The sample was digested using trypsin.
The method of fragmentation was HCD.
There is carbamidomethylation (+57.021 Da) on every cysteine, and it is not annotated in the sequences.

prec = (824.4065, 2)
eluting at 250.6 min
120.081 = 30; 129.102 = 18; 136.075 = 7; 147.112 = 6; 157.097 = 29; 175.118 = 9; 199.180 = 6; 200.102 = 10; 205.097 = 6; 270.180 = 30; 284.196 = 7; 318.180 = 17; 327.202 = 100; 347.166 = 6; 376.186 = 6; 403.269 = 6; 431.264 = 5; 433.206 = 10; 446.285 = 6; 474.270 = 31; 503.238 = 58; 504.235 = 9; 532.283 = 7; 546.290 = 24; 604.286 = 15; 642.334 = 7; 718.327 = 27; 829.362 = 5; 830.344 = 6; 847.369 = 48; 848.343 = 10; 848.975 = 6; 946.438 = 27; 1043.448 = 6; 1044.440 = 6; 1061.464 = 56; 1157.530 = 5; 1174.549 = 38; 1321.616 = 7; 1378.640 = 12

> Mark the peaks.
y1 +R = 175.118 | y4 +PCA = 503.238 | y5 +T = 604.286 | y6 +N = 718.327 | y7 +E = 847.369 | y8 +V = 946.438 | y9 +D = 1061.464 | y10 +L = 1174.549 | y11 +F = 1321.616 | y12 +G = 1378.640 | b1 +(carb)-L = 157.097 | b2 +L = 270.180 | b3 +G = 327.202 | b4 +F = 474.270 | y7-H2O = 829.362 | y7-NH3 = 830.344 | y9-H2O = 1043.448 | y9-NH3 = 1044.440 | y10-NH3 = 1157.530 | a1 = 129.102 | internal-GF = 205.097 | internal-LGF = 318.180 | internal-FLD = 376.186 | internal-LGFL = 431.264 | internal-GFLD = 433.206 | immonium F = 120.081

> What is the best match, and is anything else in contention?
1. (carb)-LLGFLDVENTPCAR, firm, 99%

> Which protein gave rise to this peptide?
Cytochrome c oxidase assembly protein COX20, mitochondrial (COX20, Q5RI15), residues 18 to 31.

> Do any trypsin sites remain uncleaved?
No.

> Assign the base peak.
At m/z 327.202: b3, corresponding to the first 3 residues (LLG), charge 1+.

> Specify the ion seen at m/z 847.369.
The signal at m/z 847.369 corresponds to y7, namely the last 7 residues (ENTPCAR), charge 1+.